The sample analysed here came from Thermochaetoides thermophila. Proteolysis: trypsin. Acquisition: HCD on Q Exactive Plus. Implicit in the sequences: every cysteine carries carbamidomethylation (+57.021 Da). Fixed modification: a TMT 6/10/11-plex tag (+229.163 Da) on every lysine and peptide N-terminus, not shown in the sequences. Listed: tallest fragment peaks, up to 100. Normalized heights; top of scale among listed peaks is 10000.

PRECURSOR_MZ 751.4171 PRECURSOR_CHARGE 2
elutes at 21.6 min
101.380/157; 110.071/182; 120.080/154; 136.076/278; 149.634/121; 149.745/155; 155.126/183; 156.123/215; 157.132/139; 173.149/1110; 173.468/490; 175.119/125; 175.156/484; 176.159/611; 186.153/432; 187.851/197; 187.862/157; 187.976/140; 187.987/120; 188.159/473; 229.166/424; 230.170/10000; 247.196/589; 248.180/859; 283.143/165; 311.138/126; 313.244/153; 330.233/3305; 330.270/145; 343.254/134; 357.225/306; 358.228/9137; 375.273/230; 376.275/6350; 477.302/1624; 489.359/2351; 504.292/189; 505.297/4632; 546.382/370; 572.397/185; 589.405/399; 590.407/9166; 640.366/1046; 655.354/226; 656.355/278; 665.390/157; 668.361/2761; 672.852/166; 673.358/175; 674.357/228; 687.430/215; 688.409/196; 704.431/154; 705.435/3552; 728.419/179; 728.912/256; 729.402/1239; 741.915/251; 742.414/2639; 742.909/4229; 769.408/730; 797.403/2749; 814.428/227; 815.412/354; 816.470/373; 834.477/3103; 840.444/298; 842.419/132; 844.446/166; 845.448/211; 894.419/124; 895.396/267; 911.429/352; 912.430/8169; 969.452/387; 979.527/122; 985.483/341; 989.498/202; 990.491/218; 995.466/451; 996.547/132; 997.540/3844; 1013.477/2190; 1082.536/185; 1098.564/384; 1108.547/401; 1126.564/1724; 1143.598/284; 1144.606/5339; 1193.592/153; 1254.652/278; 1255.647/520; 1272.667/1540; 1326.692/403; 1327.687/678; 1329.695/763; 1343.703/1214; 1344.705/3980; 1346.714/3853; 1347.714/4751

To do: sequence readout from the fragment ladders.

With a charge of 2+, the precursor at m/z 751.4171 amounts to 1500.820 Da as a neutral molecule.

Stepping through the y ions from the C-terminus, beginning from water plus a proton (19.018):
y1 376.275: +357.257 = K(+229.16)
y2 489.359: +113.084 = L/I
y3 590.407: +101.048 = T
y4 705.435: +115.028 = D
y5 834.477: +129.042 = E
y6 997.540: +163.063 = Y
y7 1144.606: +147.066 = F
MH+ - last y ion: 357.22 = Q with the terminal +229.16

Here is the b series, read from the N-terminus and starting from a proton (1.007):
b1 358.228: +357.221 = Q with the terminal +229.16
b2 505.297: +147.069 = F
b3 668.361: +163.064 = Y
b4 797.403: +129.042 = E
b5 912.430: +115.027 = D
b6 1013.477: +101.047 = T
b7 1126.564: +113.087 = L/I
From the final b ion to the whole peptide (MH+ minus water): 357.25 = K(+229.16)

Calculated mass 1500.823 Da; matched peptide QFYEDTLK. Note that the steps do not separate L from I.

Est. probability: 99%
Interpreted peaks: 376.275 [y1] | 489.359 [y2] | 590.407 [y3] | 705.435 [y4] | 834.477 [y5] | 997.540 [y6] | 1144.606 [y7] | 358.228 [b1] | 505.297 [b2] | 668.361 [b3] | 797.403 [b4] | 912.430 [b5] | 1013.477 [b6] | 1126.564 [b7] | 572.397 [y3-H2O] | 687.430 [y4-H2O] | 688.409 [y4-NH3] | 816.470 [y5-H2O] | 979.527 [y6-H2O] | 894.419 [b5-H2O] | 895.396 [b5-NH3] | 995.466 [b6-H2O] | 1108.547 [b7-H2O] | 330.233 [a1] | 477.302 [a2] | 640.366 [a3] | 769.408 [a4] | 985.483 [a6] | 1098.564 [a7] | 742.414 [parent-H2O²⁺] | 742.909 [parent-NH3²⁺] | 283.143 [internal FY-CO] | 311.138 [internal FY] | 120.080 [imm. F] | 136.076 [imm. Y] | 230.170 [tag ion]